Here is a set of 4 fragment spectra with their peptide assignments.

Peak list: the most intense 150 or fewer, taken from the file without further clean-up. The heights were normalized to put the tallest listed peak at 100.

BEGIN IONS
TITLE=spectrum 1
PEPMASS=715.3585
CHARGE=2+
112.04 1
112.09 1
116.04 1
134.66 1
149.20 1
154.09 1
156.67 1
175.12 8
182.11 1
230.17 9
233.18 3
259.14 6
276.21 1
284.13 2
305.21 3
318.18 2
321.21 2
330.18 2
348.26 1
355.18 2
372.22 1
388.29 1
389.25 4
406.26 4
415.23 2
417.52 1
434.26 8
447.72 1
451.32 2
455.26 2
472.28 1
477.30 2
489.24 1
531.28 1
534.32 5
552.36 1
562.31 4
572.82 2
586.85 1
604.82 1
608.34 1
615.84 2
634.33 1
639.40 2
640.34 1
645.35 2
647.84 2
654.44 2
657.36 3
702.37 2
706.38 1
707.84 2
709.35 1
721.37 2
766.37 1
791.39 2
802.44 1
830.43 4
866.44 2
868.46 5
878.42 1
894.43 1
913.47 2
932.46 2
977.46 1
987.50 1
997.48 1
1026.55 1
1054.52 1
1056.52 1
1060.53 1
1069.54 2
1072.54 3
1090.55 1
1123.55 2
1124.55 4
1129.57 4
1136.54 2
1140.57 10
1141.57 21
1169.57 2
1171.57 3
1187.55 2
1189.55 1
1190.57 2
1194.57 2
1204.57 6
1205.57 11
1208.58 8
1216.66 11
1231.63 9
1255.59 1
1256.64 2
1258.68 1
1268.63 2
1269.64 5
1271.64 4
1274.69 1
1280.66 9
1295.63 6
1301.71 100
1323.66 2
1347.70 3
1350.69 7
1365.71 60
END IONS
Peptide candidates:
  (+304.21)-EQM(+15.99)GQM(+15.99)LTR [fairly high, 90%]
Bonds covered: 7 of 8; Residues whose order the peaks leave open: L7-T8
Marked peaks:
* 112.09 = immonium R-NH3
* 175.12 = y1
* 259.14 = y2-NH3
* 305.21 = intact tag
* 372.22 = y3-NH3
* 389.25 = y3
* 406.26 = a1
* 434.26 = b1
* 534.32 = a2
* 562.31 = b2
* 645.35 = b3-CH4SO
* 657.36 = y6-CH4SO
* 702.37 = b4-CH4SO
* 709.35 = b3
* 721.37 = y6
* 766.37 = b4
* 830.43 = b5-CH4SO
* 866.44 = a5
* 894.43 = b5
* 932.46 = y8-CH4SO
* 977.46 = b6-CH4SO
* 1090.55 = b7-CH4SO
* 1136.54 = b7-H2O
* 1255.59 = b8

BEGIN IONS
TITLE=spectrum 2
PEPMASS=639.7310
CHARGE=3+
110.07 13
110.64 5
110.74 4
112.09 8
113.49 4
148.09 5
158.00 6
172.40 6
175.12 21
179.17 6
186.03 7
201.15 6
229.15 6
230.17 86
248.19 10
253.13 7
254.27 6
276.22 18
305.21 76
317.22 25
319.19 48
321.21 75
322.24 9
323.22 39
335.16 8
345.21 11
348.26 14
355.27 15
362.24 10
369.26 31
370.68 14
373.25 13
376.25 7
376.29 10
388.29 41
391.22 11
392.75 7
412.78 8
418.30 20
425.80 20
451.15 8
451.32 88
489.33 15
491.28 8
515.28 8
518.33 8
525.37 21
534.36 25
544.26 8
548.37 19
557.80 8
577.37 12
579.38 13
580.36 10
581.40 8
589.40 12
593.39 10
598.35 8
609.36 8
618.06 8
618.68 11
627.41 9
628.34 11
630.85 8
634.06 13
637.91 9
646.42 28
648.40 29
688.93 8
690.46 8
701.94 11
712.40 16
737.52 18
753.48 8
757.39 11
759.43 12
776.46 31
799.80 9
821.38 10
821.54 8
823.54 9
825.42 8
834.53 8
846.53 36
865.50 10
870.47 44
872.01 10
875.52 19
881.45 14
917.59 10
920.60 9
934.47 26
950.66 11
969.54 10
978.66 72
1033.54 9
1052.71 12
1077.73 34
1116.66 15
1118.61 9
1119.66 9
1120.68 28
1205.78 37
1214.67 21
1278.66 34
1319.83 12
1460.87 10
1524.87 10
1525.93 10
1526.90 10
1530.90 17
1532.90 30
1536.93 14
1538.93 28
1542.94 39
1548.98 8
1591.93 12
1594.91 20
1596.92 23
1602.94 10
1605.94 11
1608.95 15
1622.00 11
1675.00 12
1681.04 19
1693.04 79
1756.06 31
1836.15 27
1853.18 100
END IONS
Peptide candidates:
  (+304.21)-K(+304.21)IQVQNM(+15.99)K(+304.21) [high, 99%]
Bonds covered: 7 of 7; Residues whose order the peaks leave open: none
Marked peaks:
* 305.21 = intact tag
* 369.26 = b1 2+
* 425.80 = b2 2+
* 451.32 = y1
* 534.36 = y2-CH4SO
* 598.35 = y2
* 634.06 = p-NH3 3+
* 648.40 = y3-CH4SO
* 712.40 = y3
* 737.52 = b1
* 776.46 = y4-CH4SO
* 875.52 = y5-CH4SO
* 950.66 = a3
* 978.66 = b3
* 1077.73 = b4
* 1116.66 = y7-CH4SO
* 1205.78 = b5
* 1319.83 = b6

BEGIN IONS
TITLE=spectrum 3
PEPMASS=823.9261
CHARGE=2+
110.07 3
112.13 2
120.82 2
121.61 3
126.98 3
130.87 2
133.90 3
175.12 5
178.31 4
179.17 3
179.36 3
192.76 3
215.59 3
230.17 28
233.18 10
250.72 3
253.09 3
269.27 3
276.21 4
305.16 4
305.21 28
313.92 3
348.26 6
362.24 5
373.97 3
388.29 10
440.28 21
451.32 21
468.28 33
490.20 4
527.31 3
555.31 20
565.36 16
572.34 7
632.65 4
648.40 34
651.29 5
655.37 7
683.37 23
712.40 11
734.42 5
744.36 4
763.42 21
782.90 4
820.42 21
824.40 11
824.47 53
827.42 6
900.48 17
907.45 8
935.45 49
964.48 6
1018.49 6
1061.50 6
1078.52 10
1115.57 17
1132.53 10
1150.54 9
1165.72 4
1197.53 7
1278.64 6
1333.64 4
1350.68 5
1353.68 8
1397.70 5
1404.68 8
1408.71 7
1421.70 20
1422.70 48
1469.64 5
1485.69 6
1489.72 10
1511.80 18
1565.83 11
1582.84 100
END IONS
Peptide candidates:
  (+304.21)-YSQHDM(+15.99)NK(+304.21) [high, 99%]
Bonds covered: 7 of 7; Residues whose order the peaks leave open: none
Marked peaks:
* 110.07 = immonium H
* 305.21 = intact tag
* 440.28 = a1
* 451.32 = y1
* 468.28 = b1
* 527.31 = a2
* 555.31 = b2
* 565.36 = y2
* 648.40 = y3-CH4SO
* 655.37 = a3
* 683.37 = b3
* 712.40 = y3
* 763.42 = y4-CH4SO
* 820.42 = b4
* 827.42 = y4
* 900.48 = y5-CH4SO
* 907.45 = a5
* 935.45 = b5
* 964.48 = y5
* 1018.49 = b6-CH4SO
* 1115.57 = y7-CH4SO
* 1132.53 = b7-CH4SO

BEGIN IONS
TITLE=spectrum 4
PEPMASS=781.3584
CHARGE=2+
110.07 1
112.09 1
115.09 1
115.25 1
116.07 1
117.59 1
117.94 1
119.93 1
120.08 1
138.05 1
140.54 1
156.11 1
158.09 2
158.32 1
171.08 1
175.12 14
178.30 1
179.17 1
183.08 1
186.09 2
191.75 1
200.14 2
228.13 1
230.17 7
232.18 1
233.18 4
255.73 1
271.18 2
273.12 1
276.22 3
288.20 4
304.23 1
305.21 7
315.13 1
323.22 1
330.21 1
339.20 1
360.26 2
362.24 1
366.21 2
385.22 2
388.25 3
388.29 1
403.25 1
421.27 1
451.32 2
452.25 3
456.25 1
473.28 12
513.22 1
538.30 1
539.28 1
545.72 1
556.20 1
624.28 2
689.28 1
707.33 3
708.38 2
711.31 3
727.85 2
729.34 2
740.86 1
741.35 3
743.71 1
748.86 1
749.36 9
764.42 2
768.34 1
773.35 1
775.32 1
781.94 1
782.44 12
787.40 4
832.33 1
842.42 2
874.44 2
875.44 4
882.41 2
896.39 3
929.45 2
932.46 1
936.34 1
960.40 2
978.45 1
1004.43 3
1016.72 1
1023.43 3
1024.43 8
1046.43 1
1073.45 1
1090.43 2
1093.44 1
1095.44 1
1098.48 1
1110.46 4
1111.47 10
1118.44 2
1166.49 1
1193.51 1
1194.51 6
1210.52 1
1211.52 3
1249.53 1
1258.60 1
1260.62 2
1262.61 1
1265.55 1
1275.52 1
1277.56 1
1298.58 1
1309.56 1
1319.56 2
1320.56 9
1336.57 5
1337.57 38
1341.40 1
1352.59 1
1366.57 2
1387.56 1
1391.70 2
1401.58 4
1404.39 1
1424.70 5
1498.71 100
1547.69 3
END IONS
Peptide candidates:
  [+304.2071]-M[+15.9949]SC[+45.9877]SGQEANLR [fairly high, 90%]
Marked peaks:
* 112.09 = immonium R-NH3
* 158.09 = y1-NH3
* 175.12 = y1
* 271.18 = y2-NH3
* 288.20 = y2
* 305.21 = intact tag
* 385.22 = y3-NH3
* 452.25 = b1
* 456.25 = y4-NH3
* 473.28 = y4
* 539.28 = b2
* 624.28 = b3-CH4SO
* 711.31 = b4-CH4SO
* 749.36 = p-CH4SO 2+
* 768.34 = b5-CH4SO
* 775.32 = b4
* 787.40 = y7
* 832.33 = b5
* 874.44 = y8
* 896.39 = b6-CH4SO
* 960.40 = b6
* 1023.43 = y9
* 1093.44 = y10-NH3
* 1110.46 = y10
* 1210.52 = b9-CH4SO

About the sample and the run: The sample comes from Mus musculus. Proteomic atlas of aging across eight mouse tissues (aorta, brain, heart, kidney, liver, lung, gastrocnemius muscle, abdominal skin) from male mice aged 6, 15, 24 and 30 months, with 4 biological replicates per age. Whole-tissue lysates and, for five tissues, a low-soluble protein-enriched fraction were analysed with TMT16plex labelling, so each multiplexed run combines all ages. The proteins had been digested by trypsin. The experiment used Orbitrap Fusion Lumos as its mass spectrometer.